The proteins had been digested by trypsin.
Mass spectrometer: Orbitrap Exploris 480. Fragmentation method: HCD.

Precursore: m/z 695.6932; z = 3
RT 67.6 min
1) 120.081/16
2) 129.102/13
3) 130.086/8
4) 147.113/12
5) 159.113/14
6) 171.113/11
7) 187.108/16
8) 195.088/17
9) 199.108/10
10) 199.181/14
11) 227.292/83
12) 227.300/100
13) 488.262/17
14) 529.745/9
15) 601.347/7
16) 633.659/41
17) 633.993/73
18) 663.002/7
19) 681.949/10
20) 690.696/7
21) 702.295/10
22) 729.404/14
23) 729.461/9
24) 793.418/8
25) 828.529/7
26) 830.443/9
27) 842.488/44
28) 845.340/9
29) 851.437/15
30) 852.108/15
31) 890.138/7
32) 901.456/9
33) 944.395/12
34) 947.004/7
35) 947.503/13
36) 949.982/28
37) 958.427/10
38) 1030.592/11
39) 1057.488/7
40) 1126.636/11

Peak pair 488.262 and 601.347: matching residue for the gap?
Gap 113.085: leucine or isoleucine (L/I), residue mass 113.084.

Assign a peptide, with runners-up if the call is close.
- VSPTDSDVSAGNILQLFHGK [0.99]

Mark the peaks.
120.081 = immonium F, 129.102 = y1-H2O, 130.086 = y1-NH3, 147.113 = y1, 159.113 = a2, 187.108 = b2, 488.262 = y4, 601.347 = y5, 633.659 = y18+++, 633.993 = y18+++ iso1, 702.295 = b7, 729.404 = y6, 793.418 = y15++, 842.488 = y7, 901.456 = y17++, 949.982 = y18++, 1126.636 = y10